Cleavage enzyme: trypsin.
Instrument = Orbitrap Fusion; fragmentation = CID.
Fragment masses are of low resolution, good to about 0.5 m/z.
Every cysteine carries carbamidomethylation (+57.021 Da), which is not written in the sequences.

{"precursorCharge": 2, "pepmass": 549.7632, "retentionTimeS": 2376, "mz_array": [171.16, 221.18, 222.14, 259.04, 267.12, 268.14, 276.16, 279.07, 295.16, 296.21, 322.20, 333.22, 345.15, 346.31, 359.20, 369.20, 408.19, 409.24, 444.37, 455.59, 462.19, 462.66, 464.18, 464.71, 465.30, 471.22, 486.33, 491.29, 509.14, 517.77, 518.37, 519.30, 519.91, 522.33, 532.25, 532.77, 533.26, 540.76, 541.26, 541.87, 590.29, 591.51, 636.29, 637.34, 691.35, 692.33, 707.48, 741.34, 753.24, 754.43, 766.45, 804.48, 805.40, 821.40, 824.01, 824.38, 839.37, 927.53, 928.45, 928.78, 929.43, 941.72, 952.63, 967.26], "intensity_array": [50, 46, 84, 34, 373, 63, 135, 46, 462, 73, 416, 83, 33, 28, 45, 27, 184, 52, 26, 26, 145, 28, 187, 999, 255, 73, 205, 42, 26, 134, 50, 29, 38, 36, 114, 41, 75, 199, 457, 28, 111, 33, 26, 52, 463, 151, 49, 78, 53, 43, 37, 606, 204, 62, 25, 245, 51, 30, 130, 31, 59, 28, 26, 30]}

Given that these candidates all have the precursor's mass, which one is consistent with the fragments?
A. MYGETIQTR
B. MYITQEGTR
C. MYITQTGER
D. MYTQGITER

Chosen: B (MYITQEGTR).

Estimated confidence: 0.99
Fragment annotation: 267.12 is a2, 276.16 is y2, 295.16 is b2, 333.22 is y3, 408.19 is b3, 409.24 is b3 isotope, 462.19 is y4, 491.29 is b4-H2O, 540.76 is parent-H2O^2+, 590.29 is y5, 637.34 is b5, 691.35 is y6, 692.33 is y6 isotope, 766.45 is b6, 804.48 is y7